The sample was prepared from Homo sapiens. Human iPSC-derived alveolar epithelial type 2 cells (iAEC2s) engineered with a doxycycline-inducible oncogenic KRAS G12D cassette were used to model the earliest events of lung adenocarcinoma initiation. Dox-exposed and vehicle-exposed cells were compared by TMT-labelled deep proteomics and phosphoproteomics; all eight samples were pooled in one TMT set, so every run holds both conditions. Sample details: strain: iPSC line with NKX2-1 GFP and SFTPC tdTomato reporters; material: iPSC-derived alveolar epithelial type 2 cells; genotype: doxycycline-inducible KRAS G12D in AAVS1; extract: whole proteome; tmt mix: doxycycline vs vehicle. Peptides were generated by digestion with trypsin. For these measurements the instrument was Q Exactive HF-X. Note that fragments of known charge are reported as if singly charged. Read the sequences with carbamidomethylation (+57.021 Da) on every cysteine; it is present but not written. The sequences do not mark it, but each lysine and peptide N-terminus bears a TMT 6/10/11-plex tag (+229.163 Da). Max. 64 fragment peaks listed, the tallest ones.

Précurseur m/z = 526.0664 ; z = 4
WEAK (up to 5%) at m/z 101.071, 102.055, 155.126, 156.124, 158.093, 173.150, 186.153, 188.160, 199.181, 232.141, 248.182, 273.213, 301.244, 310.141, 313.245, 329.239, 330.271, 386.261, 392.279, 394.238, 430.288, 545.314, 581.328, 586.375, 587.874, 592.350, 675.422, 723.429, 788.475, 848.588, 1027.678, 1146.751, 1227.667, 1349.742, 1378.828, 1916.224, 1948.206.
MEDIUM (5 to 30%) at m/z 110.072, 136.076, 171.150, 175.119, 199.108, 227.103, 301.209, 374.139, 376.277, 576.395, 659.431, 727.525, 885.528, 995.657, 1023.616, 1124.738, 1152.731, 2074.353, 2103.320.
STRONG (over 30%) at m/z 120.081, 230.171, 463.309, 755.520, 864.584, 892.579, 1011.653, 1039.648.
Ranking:
- APKHFLPEM[Oxidation]LSK (99%)
Precursor mass error: -0.4 ppm
Intensity explained: 80%
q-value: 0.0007
Protein's organism: Homo sapiens
Observed mass: 2100.236 Da
Assigned peaks: 376.277 -> y1, 463.309 -> y2, 576.395 -> y3, 723.429 -> y4, 301.209 -> b1, 755.520 -> b3, 892.579 -> b4, 1039.648 -> b5, 1152.731 -> b6, 1378.828 -> b8, 659.431 -> y4-CH4SO, 788.475 -> y5-CH4SO, 885.528 -> y6-CH4SO, 273.213 -> a1, 727.525 -> a3, 864.584 -> a4, 1011.653 -> a5, 1124.738 -> a6, 199.108 -> int(PE-CO), 227.103 -> int(PE), 374.139 -> int(PEM[Oxidation]), 102.055 -> immonium E, 110.072 -> immonium H, 120.081 -> immonium F, 230.171 -> intact tag